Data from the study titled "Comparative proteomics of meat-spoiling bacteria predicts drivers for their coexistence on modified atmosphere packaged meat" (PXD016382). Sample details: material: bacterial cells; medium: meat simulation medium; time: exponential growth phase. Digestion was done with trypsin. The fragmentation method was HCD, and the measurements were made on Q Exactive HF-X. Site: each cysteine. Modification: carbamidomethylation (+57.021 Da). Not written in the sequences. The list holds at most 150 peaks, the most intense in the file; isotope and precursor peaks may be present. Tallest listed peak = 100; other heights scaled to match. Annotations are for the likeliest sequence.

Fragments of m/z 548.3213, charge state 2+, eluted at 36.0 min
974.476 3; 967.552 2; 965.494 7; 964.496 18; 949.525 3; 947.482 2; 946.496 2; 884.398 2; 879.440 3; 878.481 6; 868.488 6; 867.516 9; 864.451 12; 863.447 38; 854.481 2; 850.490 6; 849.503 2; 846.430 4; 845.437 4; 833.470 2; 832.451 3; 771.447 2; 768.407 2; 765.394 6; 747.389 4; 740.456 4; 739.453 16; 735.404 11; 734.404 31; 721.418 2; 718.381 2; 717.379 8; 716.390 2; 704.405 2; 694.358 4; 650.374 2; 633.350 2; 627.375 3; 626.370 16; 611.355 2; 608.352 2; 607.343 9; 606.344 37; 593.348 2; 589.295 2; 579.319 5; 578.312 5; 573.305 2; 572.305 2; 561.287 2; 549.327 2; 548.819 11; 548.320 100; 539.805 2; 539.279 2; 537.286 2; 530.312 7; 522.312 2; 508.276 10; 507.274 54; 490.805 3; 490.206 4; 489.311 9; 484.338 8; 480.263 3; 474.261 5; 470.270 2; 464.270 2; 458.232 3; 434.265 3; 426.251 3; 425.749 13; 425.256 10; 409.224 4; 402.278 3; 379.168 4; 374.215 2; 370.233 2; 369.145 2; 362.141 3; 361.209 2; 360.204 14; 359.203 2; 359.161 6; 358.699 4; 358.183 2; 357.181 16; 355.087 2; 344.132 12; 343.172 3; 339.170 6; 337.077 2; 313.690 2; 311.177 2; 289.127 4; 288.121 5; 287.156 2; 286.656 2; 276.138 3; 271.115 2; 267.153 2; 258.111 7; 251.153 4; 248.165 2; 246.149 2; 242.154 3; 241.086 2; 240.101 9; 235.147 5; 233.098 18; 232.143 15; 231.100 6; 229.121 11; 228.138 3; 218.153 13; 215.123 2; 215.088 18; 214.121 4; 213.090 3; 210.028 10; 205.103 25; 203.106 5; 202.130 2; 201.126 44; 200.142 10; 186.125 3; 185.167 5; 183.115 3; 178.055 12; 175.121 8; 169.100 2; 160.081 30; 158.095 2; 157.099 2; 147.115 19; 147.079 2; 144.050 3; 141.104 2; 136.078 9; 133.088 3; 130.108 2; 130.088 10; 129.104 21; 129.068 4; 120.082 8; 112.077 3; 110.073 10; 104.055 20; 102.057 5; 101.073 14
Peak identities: 147.12 y1 +K, 218.15 y2 +A, 402.28 y4 +AI, 489.31 y5 +S, 626.37 y6 +H, 313.69 y6^2, 739.45 y7 +L, 370.23 y7^2, 867.52 y8 +Q, 434.27 y8^2, 490.81 y9^2 +I, 229.12 b2 +DI, 357.18 b3 +Q, 470.27 b4 +L, 694.36 b6 +HS, 765.39 b7 +A, 878.48 b8 +I, 949.53 b9 +A, 129.10 y1-18, 130.09 y1-17, 200.14 y2-18, 849.50 y8-18, 850.49 y8-17, 425.26 y8-18^2, 425.75 y8-17^2, 339.17 b3-18, 747.39 b7-18, 201.13 a2, 539.81 precursor-17^2, 548.32 precursor^2, 409.22 LHSA internal, 101.07 imm. Q, 110.07 imm. H, 130.11 y1-18 isotope, 202.13 a2 isotope, 358.18 b3 isotope, 426.25 y8-17^2 isotope, 548.82 precursor^2 isotope, 627.38 y6 isotope, 740.46 y7 isotope
Best hit: DIQLHSAIAK (secure, 99%)
Mods: none
Monoisotopic mass: 1094.6084 Da
Matched intensity: 38%
Bond coverage: 9 of 9
Apparently also in the isolation window: MTEQVFQGR/2 at m/z 548.27, with 175.12 y1, 232.14 y2, 233.10 b2, 360.20 y3, 362.14 b3, 490.21 b4, 507.27 y4, 606.34 y5, 734.40 y6, 863.45 y7, 964.50 y8